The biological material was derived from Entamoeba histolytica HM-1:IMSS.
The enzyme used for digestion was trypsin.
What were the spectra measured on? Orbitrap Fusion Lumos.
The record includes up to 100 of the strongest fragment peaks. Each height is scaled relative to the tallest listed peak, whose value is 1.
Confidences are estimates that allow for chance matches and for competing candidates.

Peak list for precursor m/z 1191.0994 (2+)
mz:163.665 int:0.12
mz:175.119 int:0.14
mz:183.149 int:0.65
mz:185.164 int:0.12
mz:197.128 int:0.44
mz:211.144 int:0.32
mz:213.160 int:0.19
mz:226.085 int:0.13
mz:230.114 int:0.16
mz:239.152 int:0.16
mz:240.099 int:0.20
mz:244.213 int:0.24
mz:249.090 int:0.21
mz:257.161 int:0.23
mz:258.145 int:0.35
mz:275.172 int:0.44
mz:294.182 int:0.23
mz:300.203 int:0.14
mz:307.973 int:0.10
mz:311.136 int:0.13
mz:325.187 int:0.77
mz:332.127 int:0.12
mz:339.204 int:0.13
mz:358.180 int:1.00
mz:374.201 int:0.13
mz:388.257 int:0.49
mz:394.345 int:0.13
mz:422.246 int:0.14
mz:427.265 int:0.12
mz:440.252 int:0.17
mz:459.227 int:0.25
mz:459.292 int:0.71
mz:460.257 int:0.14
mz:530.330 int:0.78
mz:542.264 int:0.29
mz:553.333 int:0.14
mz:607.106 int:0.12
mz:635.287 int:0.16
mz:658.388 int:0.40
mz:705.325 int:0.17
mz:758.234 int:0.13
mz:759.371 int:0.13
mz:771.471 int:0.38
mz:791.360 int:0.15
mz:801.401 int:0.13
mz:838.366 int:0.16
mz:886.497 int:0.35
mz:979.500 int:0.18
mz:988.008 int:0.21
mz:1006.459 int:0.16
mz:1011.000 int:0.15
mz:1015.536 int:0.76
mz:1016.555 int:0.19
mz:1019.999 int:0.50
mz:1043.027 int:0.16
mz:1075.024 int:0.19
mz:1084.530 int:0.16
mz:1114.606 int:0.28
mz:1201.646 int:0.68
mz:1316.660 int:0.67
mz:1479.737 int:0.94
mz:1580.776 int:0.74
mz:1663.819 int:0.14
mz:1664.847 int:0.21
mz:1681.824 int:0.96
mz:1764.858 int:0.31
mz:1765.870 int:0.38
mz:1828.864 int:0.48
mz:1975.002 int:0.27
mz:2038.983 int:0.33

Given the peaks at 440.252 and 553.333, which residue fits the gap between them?
It works out to 113.081, which fits leucine or isoleucine (L/I) (residue mass 113.084).

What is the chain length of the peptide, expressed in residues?
A total of 21 residues.

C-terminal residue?
K = lysine.

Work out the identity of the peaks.
275.172: y2 +QK
388.257: y3 +L
459.292: y4 +A
530.330: y5 +A
658.388: y6 +Q
771.471: y7 +L
886.497: y8 +D
1015.536: y9 +E
1114.606: y10 +V
1201.646: y11 +S
1316.660: y12 +D
1479.737: y13 +Y
1580.776: y14 +T
1681.824: y15 +T
1828.864: y16 +M(+15.99)
2038.983: y18 +PI
1019.999: y18^2+
440.252: b4
553.333: b5 +I
257.161: y2-18
258.145: y2-17
1663.819: y15-18
1764.858: y16-64
1975.002: y18-64
988.008: y18-64^2+
1011.000: y18-18^2+
1075.024: y19-18^2+
197.128: b2-18
325.187: b3-18
422.246: b4-18
183.149: PI-28 internal
211.144: PI internal
230.114: TQ internal
249.090: M(+15.99)T internal
339.204: QPI internal
358.180: PIM(+15.99) internal
459.227: PIM(+15.99)T internal
1765.870: y16-64 iso1

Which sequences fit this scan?
#1 ITQPIM(+15.99)TTYDSVEDLQAALQK, 0.99